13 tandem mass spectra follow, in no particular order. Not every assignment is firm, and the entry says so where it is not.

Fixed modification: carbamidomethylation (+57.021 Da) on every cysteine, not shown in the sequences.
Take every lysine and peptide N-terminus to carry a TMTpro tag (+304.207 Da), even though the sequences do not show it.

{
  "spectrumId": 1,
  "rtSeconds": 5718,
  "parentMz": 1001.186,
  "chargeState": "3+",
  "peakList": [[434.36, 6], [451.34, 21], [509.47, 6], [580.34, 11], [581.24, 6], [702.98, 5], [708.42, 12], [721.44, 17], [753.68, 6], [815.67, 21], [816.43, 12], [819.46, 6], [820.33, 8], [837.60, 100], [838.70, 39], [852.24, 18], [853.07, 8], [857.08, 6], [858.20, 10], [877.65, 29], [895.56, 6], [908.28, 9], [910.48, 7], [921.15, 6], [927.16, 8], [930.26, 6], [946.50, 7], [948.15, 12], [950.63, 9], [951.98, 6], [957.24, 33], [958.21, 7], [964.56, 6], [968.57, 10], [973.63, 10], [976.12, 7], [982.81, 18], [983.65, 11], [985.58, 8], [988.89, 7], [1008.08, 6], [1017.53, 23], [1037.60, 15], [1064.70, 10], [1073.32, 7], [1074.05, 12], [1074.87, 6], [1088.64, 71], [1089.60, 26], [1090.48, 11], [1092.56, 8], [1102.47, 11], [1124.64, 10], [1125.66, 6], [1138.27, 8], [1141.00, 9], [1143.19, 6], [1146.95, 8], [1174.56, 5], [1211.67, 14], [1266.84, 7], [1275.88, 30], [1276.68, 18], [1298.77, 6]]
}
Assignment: SQNSPQAAPTSSLESSSSIEQEK as its M+1 isotope (almost certain, 99%)
PTMs: only the fixed ones
Formula: C112[13C]14H208N30[15N]4O49
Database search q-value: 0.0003
What each peak is: {"434.36": "y1-NH3+", "451.34": "y1+", "580.34": "y2+", "708.42": "y3+", "721.44": "b4+", "819.46": "y4-H2O+", "837.60": "y4+", "838.70": "y4+ 13C", "852.24": "b14++", "858.20": "y13++", "895.56": "b15++", "908.28": "y14++", "946.50": "b6+", "948.15": "y15-H2O++", "950.63": "y5+", "957.24": "y15++", "973.63": "b17-H2O++", "982.81": "b17++", "1017.53": "b7+", "1037.60": "y6+", "1088.64": "b8+", "1089.60": "b8+ 13C", "1124.64": "y7+", "1125.66": "y7+ 13C", "1138.27": "b20-H2O++", "1141.00": "y19++", "1211.67": "y8+", "1275.88": "b22++", "1298.77": "y9+"}

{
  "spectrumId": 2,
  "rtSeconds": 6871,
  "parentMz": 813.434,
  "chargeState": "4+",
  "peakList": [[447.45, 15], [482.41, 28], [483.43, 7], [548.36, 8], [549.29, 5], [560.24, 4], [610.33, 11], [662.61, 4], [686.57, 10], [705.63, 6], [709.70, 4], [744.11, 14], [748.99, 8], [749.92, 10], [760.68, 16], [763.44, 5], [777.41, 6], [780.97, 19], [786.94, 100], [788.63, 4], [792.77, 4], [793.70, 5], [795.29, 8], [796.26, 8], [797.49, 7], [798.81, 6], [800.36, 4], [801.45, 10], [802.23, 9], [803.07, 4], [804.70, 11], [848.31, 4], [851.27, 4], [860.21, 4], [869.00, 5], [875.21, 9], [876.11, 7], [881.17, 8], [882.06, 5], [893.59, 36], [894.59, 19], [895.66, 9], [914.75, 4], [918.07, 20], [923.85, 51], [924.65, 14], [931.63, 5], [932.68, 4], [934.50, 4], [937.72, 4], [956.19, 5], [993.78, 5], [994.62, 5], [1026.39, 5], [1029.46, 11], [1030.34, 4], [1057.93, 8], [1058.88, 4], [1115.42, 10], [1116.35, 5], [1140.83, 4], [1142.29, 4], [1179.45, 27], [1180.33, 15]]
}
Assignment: FGGEHVPN[+0.9840]SPFQVTALAGDQPSVQPPLR (less likely, 35%) / FGGEHVPNSPFQVTALAGDQPSVQPPLR as its M+1 isotope (less likely, 30%) / FGGEHVPNSPFQ[+0.9840]VTALAGDQPSVQPPLR (less likely, 20%)
What each peak is under the best match: {"447.45": "y8++", "482.41": "y4+", "483.43": "y4+ 13C", "548.36": "b3-H2O+", "610.33": "y5+", "893.59": "y8+", "894.59": "y8+ 13C", "931.63": "b6+", "932.68": "b6+ 13C", "937.72": "b15++", "1029.46": "b17++", "1179.45": "b20++"}

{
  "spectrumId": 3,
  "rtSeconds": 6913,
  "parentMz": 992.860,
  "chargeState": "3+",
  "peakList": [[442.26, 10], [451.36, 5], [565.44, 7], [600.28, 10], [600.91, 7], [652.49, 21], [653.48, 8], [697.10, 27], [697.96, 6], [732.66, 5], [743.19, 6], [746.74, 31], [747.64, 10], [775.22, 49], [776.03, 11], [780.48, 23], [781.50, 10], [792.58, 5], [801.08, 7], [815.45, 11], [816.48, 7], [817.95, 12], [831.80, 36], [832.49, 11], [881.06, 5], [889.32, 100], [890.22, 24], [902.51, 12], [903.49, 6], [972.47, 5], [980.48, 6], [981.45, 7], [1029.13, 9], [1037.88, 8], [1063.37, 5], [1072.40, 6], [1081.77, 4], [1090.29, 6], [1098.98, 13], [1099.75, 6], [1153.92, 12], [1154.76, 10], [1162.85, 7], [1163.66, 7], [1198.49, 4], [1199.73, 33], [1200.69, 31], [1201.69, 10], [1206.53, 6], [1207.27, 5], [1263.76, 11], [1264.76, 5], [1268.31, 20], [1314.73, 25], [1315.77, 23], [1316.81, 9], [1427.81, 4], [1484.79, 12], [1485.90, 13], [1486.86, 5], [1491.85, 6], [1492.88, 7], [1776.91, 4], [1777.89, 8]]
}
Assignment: HPLQPEEQ[+0.9840]EVGIDPLSSYSNK (more likely than not, 80%) / HPLQ[+0.9840]PEEQEVGIDPLSSYSNK (less likely, 10%)
What each peak is under the best match: {"442.26": "b1+", "451.36": "y1+", "565.44": "y2+", "600.28": "y8++", "652.49": "y3+ or b3+", "743.19": "y11++", "746.74": "b10++", "775.22": "b11++", "780.48": "b4+", "781.50": "b4+ 13C", "792.58": "y12++", "815.45": "y4+", "816.48": "y4+ 13C", "831.80": "b12++", "889.32": "b13++", "902.51": "y5+", "903.49": "y5+ 13C", "972.47": "y6-NH3+", "1029.13": "b16-H2O++", "1081.77": "b17++", "1098.98": "y17++", "1199.73": "y8+", "1200.69": "y8+ 13C", "1206.53": "b19++", "1263.76": "b20++", "1268.31": "y20++", "1314.73": "y9+", "1315.77": "y9+ 13C", "1427.81": "y10+", "1484.79": "y11+", "1485.90": "y11+ 13C", "1492.88": "b10+", "1777.89": "b13+"}

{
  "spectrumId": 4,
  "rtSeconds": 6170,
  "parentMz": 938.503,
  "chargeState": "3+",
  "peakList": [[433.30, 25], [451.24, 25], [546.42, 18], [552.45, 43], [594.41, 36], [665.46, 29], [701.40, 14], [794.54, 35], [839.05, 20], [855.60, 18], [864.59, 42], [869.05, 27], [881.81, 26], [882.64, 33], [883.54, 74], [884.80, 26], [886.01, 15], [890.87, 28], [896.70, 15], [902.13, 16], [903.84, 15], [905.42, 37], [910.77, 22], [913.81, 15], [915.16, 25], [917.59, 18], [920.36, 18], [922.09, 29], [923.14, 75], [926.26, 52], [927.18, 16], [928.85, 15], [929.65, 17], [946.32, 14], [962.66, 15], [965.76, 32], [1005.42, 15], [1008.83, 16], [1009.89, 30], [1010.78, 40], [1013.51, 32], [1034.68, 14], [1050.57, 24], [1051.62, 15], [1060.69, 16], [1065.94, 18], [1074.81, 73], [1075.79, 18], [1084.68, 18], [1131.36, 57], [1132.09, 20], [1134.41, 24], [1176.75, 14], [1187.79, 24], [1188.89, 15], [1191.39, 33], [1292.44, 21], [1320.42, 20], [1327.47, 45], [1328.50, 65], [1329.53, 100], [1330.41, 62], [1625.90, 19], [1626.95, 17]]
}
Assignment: QISYSPGVCSIEHQQEITK as its M+1 isotope (highly likely, 85%) / QISYSPGVCSIEHQQ[+0.9840]EITK (less likely, 5%) / QISYSPGVCSIEHQ[+0.9840]QEITK (less likely, 5%)
PTMs: only the fixed ones
Formula: C110[13C]14H200N28[15N]4O39S
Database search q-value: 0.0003
What each peak is under the best match: {"433.30": "b1+", "451.24": "y1+", "546.42": "b2+", "552.45": "y2+", "594.41": "y7++", "665.46": "y3+", "794.54": "y4+", "839.05": "y11++", "883.54": "b5+", "946.32": "b14++", "965.76": "y14++", "1009.89": "b15++", "1050.57": "y6+", "1051.62": "y6+ 13C", "1074.81": "b16++", "1131.36": "b17++", "1134.41": "y17++", "1187.79": "y7+", "1188.89": "y7+ 13C", "1625.90": "b12+", "1626.95": "b12+ 13C"}

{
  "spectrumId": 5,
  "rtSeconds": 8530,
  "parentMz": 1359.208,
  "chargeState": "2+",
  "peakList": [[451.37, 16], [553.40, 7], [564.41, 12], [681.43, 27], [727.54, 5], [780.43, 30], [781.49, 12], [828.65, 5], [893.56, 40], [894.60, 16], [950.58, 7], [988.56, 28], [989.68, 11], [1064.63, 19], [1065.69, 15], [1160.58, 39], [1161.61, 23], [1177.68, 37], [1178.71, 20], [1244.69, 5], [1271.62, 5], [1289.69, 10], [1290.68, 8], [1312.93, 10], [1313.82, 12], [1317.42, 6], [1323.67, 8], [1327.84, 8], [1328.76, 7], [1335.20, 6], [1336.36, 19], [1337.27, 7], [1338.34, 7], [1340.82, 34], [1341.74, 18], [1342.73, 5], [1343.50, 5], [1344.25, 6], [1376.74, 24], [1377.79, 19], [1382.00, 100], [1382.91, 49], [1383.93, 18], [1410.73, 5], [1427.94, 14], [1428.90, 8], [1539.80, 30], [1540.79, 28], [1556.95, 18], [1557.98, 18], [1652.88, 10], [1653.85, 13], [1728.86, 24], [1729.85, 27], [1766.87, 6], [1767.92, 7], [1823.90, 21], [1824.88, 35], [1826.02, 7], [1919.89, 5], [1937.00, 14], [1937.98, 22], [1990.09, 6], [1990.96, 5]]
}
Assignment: TFQVLGN[+0.9840]LYSEGDCTYLK (more likely than not, 65%) / TFQVLGNLYSEGDCTYLK as its M+1 isotope (less likely, 30%)
What each peak is under the best match: {"451.37": "y1+", "553.40": "b2+", "564.41": "y2+", "681.43": "b3+", "727.54": "y3+", "780.43": "b4+", "781.49": "b4+ 13C", "828.65": "y4+", "893.56": "b5+", "894.60": "b5+ 13C", "950.58": "b6+", "988.56": "y5+", "989.68": "y5+ 13C", "1160.58": "y7+", "1178.71": "b8+", "1271.62": "y8-H2O+", "1289.69": "y8+", "1290.68": "y8+ 13C", "1323.67": "b9-H2O+", "1376.74": "y9+", "1377.79": "y9+ 13C", "1410.73": "b10-H2O+", "1539.80": "y10+", "1652.88": "y11+", "1767.92": "y12+", "1824.88": "y13+", "1826.02": "y13+ 13C", "1919.89": "y14-H2O+", "1937.98": "y14+", "1990.96": "b15+"}

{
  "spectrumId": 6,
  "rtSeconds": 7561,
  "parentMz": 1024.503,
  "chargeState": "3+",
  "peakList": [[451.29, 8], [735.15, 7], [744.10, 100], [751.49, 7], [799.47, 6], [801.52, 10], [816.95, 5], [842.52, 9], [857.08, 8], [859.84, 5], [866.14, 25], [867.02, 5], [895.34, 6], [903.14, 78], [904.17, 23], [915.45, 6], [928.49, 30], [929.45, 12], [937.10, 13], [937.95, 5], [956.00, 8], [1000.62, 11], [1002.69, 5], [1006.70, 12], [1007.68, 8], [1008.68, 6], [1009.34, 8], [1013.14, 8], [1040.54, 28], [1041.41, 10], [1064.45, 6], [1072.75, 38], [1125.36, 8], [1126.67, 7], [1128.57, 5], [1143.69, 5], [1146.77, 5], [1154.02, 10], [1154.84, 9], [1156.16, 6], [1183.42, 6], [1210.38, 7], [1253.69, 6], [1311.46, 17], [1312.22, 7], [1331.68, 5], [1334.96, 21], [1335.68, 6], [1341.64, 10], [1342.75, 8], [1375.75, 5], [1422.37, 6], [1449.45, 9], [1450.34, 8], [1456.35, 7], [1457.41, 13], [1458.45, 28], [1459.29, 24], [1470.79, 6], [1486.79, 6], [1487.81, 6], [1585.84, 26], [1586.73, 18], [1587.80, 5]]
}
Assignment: VTFFEPGSGDEN[+0.9840]GTSNKEDEFR (almost certain, 98%)
PTMs: deamidation on N12
Formula: C121[13C]14H201N29[15N]4O48
What each peak is: {"451.29": "y3+", "744.10": "y10++", "799.47": "b4+", "801.52": "y11++", "866.14": "y12++", "928.49": "b5+", "929.45": "b5+ 13C", "1072.75": "y17++", "1253.69": "b18++", "1311.46": "b19++", "1334.96": "y21++", "1341.64": "b10+", "1342.75": "b10+ 13C", "1375.75": "b20++", "1449.45": "b21++", "1470.79": "b11+", "1486.79": "y10+", "1487.81": "y10+ 13C", "1585.84": "b12+", "1586.73": "b12+ 13C"}

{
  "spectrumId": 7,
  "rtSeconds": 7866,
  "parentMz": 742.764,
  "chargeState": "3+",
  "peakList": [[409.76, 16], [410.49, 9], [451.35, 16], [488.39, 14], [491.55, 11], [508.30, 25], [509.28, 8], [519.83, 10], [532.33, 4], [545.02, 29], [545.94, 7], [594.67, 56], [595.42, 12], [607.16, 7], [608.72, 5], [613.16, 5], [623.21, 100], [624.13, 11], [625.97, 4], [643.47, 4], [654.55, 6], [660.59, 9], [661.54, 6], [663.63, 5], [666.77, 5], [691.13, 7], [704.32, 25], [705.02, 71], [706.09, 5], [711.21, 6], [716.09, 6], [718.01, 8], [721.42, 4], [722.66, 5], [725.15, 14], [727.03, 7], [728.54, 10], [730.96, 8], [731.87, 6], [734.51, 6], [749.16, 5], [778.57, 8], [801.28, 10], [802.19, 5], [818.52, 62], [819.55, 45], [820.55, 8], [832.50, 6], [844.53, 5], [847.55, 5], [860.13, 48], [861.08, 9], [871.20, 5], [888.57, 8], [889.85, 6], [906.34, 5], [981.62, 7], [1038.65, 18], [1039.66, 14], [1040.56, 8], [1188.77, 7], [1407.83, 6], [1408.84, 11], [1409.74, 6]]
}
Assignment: DGQ[+0.9840]LTVGLVGYPNVGK (about even, 45%)
What each peak is: {"409.76": "y5++", "451.35": "y1+", "491.55": "y6++", "508.30": "y2+", "509.28": "y2+ 13C", "519.83": "y7++", "594.67": "b9++", "623.21": "b10++", "625.97": "y9++", "654.55": "y10++", "705.02": "b11++", "721.42": "y4+", "818.52": "y5+", "860.13": "b14++", "888.57": "b15++", "981.62": "y6+", "1038.65": "y7+", "1039.66": "y7+ 13C", "1188.77": "b9+", "1408.84": "b11+", "1409.74": "b11+ 13C"}

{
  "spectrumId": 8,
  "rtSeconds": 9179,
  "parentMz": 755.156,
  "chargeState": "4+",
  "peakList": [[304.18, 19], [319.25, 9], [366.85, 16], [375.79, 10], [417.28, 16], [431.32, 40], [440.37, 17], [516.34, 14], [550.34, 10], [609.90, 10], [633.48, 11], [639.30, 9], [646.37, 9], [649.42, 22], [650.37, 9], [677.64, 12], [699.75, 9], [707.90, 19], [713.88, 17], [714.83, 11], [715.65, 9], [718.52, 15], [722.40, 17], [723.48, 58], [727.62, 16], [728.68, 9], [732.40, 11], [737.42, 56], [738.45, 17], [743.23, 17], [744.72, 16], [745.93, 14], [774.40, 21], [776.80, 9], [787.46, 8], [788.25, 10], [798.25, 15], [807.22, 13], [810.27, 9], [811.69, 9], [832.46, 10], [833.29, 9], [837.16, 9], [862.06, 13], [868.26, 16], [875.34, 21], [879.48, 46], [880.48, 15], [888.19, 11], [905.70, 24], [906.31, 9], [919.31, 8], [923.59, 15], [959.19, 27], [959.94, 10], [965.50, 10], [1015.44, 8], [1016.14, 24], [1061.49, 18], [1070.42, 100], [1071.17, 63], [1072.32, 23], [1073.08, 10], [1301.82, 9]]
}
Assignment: SASVTEPLEQVEAEAALLTEEVLER (highly likely, 90%)
PTMs: only the fixed ones
Formula: C124[13C]7H218N30[15N]2O48
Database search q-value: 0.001
What each peak is: {"304.18": "y2+", "417.28": "y3+", "516.34": "y4+", "550.34": "b3+", "649.42": "b4+", "650.37": "b4+ 13C", "722.40": "y13++ or a5+", "723.48": "b11++", "732.40": "b5-H2O+", "774.40": "y6+", "788.25": "b12++", "875.34": "y7+", "879.48": "b6+", "880.48": "b6+ 13C", "888.19": "b14++", "923.59": "b15++", "959.19": "b16++", "1070.42": "y19++"}

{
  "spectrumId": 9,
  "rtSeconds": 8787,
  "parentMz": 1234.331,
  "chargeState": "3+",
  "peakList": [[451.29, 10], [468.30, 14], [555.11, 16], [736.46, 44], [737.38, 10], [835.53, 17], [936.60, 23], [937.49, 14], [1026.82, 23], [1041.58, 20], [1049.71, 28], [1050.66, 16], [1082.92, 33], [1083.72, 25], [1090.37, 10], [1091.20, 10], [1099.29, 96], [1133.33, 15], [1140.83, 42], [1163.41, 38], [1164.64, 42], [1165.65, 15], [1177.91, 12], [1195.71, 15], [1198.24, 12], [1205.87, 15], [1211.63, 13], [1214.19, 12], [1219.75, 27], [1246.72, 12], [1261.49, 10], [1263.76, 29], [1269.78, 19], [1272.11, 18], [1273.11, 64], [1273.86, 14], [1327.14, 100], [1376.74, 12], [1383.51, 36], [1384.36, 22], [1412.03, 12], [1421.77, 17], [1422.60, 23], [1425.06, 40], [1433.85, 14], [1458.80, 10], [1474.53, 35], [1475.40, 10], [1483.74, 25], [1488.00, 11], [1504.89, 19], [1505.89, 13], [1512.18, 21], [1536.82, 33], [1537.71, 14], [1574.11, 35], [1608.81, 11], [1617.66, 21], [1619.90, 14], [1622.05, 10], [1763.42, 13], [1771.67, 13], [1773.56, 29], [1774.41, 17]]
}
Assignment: YSPYYNTIDDLKDQIVDLTVGNNK (almost certain, 99%)
PTMs: only the fixed ones
Formula: C148[13C]21H265N33[15N]6O52
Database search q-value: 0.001
What each peak is: {"451.29": "y1+", "468.30": "b1+", "736.46": "y4+", "737.38": "y4+ 13C", "835.53": "y5+", "936.60": "y6+", "937.49": "y6+ 13C", "1026.82": "y13++", "1041.58": "b12++", "1049.71": "y7+", "1050.66": "y7+ 13C", "1082.92": "y14++", "1099.29": "b13++", "1140.83": "y15++", "1163.41": "b14++", "1164.64": "y8+", "1198.24": "y16++", "1219.75": "b15++", "1246.72": "y9-NH3+", "1263.76": "y9+", "1327.14": "b17++", "1376.74": "y10+", "1383.51": "b18++", "1421.77": "b9+", "1425.06": "b19-H2O++", "1433.85": "b19++", "1474.53": "b20-H2O++", "1483.74": "b20++", "1504.89": "y11+", "1505.89": "y11+ 13C", "1512.18": "b21++", "1536.82": "b10+", "1537.71": "b10+ 13C", "1574.11": "y22++", "1617.66": "y23++", "1619.90": "y12+"}

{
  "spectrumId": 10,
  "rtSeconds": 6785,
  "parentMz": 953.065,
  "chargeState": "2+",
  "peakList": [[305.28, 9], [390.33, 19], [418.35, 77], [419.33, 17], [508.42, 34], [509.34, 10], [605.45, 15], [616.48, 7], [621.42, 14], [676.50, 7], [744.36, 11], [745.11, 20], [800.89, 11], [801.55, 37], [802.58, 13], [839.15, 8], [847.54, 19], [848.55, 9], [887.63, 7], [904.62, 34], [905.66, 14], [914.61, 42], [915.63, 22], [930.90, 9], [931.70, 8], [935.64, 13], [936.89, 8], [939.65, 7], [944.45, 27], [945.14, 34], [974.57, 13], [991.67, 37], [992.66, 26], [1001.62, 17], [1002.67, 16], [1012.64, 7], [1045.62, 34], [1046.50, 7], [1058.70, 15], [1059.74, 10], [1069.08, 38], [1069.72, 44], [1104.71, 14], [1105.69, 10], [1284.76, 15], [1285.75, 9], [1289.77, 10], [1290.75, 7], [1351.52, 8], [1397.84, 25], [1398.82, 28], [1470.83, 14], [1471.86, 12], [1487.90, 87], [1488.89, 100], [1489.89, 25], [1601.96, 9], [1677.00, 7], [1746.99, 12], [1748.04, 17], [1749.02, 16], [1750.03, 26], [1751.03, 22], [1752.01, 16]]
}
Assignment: no reliable match

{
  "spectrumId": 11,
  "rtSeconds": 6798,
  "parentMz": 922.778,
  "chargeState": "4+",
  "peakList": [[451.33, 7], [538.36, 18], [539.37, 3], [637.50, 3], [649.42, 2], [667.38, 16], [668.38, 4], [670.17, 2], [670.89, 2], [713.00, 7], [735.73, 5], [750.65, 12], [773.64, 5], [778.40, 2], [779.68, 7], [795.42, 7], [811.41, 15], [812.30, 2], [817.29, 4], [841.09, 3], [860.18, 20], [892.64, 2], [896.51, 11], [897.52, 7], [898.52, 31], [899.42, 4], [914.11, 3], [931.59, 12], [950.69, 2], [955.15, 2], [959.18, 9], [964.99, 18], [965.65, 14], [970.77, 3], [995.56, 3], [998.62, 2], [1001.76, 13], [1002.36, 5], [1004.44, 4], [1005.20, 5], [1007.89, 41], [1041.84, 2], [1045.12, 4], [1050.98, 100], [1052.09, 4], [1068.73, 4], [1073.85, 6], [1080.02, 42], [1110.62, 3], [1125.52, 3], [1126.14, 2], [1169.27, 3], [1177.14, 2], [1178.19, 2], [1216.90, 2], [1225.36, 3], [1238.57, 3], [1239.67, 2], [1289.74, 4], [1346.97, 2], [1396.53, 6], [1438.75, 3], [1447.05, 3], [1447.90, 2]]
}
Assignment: KGNKEPN[+0.9840]PMVQLSIQDVTQESK (less likely, 30%) / KGNKEPNPMVQ[+0.9840]LSIQDVTQESK (less likely, 20%) / KGNKEPNPMVQLSIQDVTQESK as its M+1 isotope (less likely, 15%) / KGN[+0.9840]KEPNPMVQLSIQDVTQESK (less likely, 10%)
What each peak is under the best match: {"451.33": "y1+", "538.36": "y2+", "539.37": "y2+ 13C", "649.42": "y3-H2O+", "667.38": "y3+", "668.38": "y3+ 13C", "778.40": "y4-NH3+", "795.42": "y4+", "860.18": "b15+++", "896.51": "y5+", "897.52": "y5+ 13C", "898.52": "b16+++", "931.59": "b17+++", "965.65": "y20+++ or b18+++", "995.56": "y6+", "1005.20": "b10++", "1007.89": "b19+++", "1050.98": "b20+++", "1080.02": "b21+++", "1110.62": "y7+", "1169.27": "b13++", "1238.57": "y8+", "1239.67": "y8+ 13C", "1289.74": "b15++"}

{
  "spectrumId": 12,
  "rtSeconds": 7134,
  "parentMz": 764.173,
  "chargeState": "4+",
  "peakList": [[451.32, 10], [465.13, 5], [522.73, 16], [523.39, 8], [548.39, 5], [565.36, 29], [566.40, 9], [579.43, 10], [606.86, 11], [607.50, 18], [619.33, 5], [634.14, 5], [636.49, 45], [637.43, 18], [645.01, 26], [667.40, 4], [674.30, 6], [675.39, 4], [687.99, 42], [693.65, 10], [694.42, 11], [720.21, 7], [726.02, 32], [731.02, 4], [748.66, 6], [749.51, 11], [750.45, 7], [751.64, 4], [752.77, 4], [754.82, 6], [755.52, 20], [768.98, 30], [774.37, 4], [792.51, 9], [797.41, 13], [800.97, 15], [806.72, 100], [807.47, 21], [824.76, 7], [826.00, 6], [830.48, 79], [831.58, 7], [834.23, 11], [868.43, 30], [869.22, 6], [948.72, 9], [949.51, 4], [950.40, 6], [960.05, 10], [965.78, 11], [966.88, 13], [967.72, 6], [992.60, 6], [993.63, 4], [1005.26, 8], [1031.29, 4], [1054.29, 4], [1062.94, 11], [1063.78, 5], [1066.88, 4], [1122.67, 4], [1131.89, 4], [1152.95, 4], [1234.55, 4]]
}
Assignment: EATSVHDLN[+0.9840]DKLENEIANK (about even, 55%) / EATSVHDLNDKLENEIANK as its M+1 isotope (less likely, 20%) / EATSVHDLNDKLEN[+0.9840]EIANK (less likely, 15%)
What each peak is under the best match: {"451.32": "y1+", "522.73": "b7++", "548.39": "y2-NH3+", "565.36": "y2+", "566.40": "y2+ 13C", "579.43": "b8++", "607.50": "b11+++", "636.49": "y3+", "637.43": "y3+ 13C", "687.99": "b13+++", "694.42": "b10++", "726.02": "b14+++", "749.51": "y4+", "750.45": "y4+ 13C", "774.37": "b5-H2O+", "792.51": "b5+", "806.72": "b16+++", "830.48": "b17+++", "834.23": "y9++", "966.88": "b12++", "992.60": "y6+", "993.63": "y6+ 13C", "1062.94": "y13++", "1122.67": "y14-H2O++"}

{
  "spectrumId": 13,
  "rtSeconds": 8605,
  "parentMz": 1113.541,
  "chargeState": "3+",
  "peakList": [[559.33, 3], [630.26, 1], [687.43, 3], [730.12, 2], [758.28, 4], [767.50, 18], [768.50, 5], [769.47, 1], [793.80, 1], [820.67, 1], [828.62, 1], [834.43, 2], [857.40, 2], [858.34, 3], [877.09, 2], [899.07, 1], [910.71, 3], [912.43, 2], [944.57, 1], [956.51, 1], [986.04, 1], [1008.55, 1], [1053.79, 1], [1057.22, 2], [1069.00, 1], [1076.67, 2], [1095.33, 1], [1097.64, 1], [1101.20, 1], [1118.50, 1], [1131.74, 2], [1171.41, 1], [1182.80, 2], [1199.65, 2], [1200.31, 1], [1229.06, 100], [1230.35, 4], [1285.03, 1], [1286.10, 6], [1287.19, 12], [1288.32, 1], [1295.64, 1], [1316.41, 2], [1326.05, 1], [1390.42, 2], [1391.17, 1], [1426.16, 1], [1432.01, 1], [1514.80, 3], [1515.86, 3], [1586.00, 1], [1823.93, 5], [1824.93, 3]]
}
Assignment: GCGVGQMDWTQDLAPQNVELFGAPSEAR as its M+1 isotope (highly likely, 85%)
PTMs: only the fixed ones
Formula: C137[13C]7H222N38[15N]2O47S2
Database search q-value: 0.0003
What each peak is: {"559.33": "y5+", "687.43": "y7+", "758.28": "y14++", "877.09": "b13++", "1131.74": "b18++", "1229.06": "y22-H2O++", "1514.80": "y14+", "1515.86": "y14+ 13C", "1823.93": "b14+", "1824.93": "b14+ 13C"}

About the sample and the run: The material is from Homo sapiens. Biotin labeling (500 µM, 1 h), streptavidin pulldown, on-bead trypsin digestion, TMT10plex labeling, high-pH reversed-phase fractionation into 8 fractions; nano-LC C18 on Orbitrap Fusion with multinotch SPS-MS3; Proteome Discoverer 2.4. Conditions of this sample: strain: HEK293A; material: cells; extract: streptavidin pulldown of biotinylated proteins; multiplexed conditions: Galphaq(Q209L)-TurboID, Galphaq(wild type)-TurboID, TurboID-CaaX control. Peptides were produced with trypsin as the protease. Which instrument and fragmentation? Orbitrap Fusion and CID. Fragments were measured at unit resolution, so match them within 0.5 m/z.